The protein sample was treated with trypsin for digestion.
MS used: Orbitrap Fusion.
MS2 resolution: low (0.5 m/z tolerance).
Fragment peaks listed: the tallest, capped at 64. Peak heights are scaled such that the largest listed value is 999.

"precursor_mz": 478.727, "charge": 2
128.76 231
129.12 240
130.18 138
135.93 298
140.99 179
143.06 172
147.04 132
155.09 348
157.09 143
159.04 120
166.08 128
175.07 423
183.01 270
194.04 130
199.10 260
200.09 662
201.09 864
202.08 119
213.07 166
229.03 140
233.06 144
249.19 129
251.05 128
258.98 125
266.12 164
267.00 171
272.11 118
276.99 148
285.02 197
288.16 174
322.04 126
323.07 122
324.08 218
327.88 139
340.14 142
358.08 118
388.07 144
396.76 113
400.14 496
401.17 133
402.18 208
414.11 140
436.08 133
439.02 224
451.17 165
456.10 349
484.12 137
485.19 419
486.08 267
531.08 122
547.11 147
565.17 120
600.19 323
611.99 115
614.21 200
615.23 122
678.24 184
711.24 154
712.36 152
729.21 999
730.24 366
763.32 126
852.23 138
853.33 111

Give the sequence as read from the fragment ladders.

Precursor m/z = 478.727, charge = 2+, neutral mass = 955.439 Da.

The y ions, taken from the C-terminus, build up from water plus a proton (19.018):
y1 175.07: +156.05 = R
y2 322.04: +146.97 = F
y3 485.19: +163.15 = Y
y4 600.19: +115.00 = D
y5 729.21: +129.02 = E
MH+ minus the last y ion: 227.24 = a gap that may be A + R, or K/Q + V, or L/I + N (this step gives no order)

Sequence with mass gaps: <227.24>EDYFR.

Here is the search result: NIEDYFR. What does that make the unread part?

- NI: calculated 227.127, observed 227.24
Total: 955.440 Da calculated, 955.439 Da from the precursor.

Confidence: 98%
What each peak is:
  135.93 immonium Y
  157.09 y1-H2O
  175.07 y1
  200.09 a2
  322.04 y2
  340.14 b3-NH3
  485.19 y3
  600.19 y4
  729.21 y5
  730.24 y5 13C